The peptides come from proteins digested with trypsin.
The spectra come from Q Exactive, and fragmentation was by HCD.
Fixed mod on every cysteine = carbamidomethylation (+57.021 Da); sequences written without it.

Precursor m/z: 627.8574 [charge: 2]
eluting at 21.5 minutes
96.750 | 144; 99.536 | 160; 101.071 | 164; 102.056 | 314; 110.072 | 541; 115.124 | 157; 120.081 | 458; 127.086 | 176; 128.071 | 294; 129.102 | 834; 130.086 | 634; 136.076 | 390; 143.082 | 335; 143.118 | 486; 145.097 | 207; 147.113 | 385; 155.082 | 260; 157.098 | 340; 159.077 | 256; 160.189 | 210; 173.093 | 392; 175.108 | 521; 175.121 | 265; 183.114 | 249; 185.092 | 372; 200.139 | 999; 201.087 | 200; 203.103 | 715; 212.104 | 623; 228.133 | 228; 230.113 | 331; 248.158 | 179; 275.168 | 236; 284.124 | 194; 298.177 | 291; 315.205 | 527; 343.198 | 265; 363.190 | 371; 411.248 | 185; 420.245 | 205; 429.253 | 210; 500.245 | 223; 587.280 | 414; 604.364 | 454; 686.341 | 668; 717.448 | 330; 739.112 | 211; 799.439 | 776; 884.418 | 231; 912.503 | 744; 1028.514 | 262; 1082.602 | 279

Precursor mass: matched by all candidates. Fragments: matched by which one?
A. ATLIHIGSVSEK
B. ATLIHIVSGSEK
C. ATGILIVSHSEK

Result: C, ATGILIVSHSEK. Counting the matched b and y ions gives 4 for A, 4 for B and 11 for C.

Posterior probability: 99%
Fragment annotation: y1 = 147.11, y3 = 363.19, y4 = 500.25, y5 = 587.28, y6 = 686.34, y7 = 799.44, y8 = 912.50, y10 = 1082.60, b2 = 173.09, b3 = 230.11, b4 = 343.20, y1-H2O = 129.10, y1-NH3 = 130.09, b2-H2O = 155.08, b3-H2O = 212.10, a2 = 145.10, a4 = 315.21, immonium E = 102.06, immonium H = 110.07